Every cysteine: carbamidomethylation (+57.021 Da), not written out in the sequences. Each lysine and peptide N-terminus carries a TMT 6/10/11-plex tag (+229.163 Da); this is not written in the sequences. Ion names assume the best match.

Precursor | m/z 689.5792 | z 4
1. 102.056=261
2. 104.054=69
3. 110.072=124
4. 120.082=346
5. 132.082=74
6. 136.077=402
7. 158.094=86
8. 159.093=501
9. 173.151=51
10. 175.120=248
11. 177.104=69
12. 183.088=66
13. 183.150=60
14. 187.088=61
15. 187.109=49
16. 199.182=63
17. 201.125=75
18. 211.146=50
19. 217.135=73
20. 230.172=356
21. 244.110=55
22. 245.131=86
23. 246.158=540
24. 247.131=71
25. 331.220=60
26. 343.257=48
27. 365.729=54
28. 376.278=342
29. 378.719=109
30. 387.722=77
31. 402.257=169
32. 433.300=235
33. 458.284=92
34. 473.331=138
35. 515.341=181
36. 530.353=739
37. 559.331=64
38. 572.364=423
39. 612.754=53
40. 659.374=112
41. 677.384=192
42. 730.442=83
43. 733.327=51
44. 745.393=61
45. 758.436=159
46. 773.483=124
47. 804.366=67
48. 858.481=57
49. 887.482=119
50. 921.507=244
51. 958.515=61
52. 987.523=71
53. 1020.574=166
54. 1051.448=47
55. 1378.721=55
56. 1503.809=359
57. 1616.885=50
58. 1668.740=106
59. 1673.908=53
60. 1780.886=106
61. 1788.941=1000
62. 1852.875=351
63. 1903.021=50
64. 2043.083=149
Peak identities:
175.120 → y1 +R
246.158 → y2 +A
733.327 → y6
804.366 → y7 +A
612.754 → y11++
1668.740 → y15
331.220 → b1 +T
402.257 → b2 +A
515.341 → b3 +L
572.364 → b4 +G
758.436 → b5 +W
887.482 → b6 +E
958.515 → b7 +A
1852.875 → b15
158.094 → y1-NH3
730.442 → a5
102.056 → Imm-E
120.082 → Imm-F
159.093 → Imm-W
230.172 → whole tag
Rank 1: TALGWEAEPFTVPADVADAWDAR + a potassium ion in place of a proton (+37.956 Da) (site open)
Posterior probability: 90%
Other candidates: none close
Precursor neutral mass: 2754.288 Da

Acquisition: In terms of species, the sample is from Cupriavidus necator H16. Sample conditions: strain: H16; material: cells. Proteolysis was carried out with trypsin. The mass spectrometer used for acquisition was Q Exactive. Fragments with a clear isotope pattern were recalculated as singly charged ions.